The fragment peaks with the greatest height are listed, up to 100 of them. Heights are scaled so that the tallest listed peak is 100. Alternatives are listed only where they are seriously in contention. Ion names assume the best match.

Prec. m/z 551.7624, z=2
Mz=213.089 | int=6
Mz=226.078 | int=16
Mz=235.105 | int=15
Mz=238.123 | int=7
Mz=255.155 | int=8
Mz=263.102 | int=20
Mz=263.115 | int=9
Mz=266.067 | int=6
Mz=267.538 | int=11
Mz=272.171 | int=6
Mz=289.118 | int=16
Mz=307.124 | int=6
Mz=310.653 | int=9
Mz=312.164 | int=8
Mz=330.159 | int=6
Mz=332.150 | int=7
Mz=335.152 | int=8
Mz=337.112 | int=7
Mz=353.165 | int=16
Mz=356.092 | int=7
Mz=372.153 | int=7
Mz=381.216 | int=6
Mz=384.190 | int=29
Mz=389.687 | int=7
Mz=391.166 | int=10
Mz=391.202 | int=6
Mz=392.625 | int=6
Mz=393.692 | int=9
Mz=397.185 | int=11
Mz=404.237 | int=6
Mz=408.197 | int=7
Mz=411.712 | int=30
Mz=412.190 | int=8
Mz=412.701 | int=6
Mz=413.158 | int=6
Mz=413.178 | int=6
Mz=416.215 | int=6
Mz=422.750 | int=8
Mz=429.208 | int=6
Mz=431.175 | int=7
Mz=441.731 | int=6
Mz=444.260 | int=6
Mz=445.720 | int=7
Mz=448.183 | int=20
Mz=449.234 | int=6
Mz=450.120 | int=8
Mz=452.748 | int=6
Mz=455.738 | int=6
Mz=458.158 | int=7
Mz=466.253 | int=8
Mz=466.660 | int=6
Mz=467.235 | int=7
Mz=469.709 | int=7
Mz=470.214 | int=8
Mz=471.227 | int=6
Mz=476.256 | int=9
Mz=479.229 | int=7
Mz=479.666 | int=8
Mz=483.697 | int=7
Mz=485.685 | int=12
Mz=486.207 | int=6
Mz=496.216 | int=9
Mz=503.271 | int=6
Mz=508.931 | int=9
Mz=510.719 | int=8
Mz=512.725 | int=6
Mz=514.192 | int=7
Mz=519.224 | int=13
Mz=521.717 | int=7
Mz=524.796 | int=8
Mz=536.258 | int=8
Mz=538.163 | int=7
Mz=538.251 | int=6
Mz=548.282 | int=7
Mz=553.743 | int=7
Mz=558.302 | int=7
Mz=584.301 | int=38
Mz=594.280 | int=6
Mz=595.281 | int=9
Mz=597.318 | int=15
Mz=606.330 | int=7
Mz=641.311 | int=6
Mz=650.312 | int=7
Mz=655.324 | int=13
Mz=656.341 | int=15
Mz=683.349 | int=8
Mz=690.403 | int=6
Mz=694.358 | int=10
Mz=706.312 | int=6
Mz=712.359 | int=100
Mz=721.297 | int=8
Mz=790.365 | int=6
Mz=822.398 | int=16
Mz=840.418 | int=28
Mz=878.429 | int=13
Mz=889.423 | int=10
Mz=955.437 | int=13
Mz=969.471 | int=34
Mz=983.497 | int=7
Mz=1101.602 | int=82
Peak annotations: y3 +HEV (384.19), y5 +VT (584.30), y7 +GA (712.36), y8 +Q (840.42), y9 +D (955.44), b2 +FD (263.10), b3 +Q (391.17), b4 +G (448.18), b5 +A (519.22), y7-H2O (694.36), y8-H2O (822.40), y8-H2O^2 (411.71), y9-NH3^2 (469.71), a2 (235.11), internal-DQGA (372.15), y9-NH3^2 isotope (470.21)
Matches:
1. FDQGAVTHEV (99%)
Modified residues: none
Chemical formula: C48H71N13O17
Explained intensity: 32%
Backbone bonds with an ion: 6 of 9
Source protein: TonB-dependent outer membrane channel HutA (hutA, A0A0H3CA06)
Residues: 375-384
Organism: Caulobacter vibrioides
Neutral mass: 1101.510 Da
Order not fixed by the main ion series: V6-T7, H8-V10

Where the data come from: The specimen is from Caulobacter vibrioides NA1000. Sample details: strain: NA1000; medium: PYE. Proteins were cut into peptides with trypsin. The measurements were made on timsTOF Pro.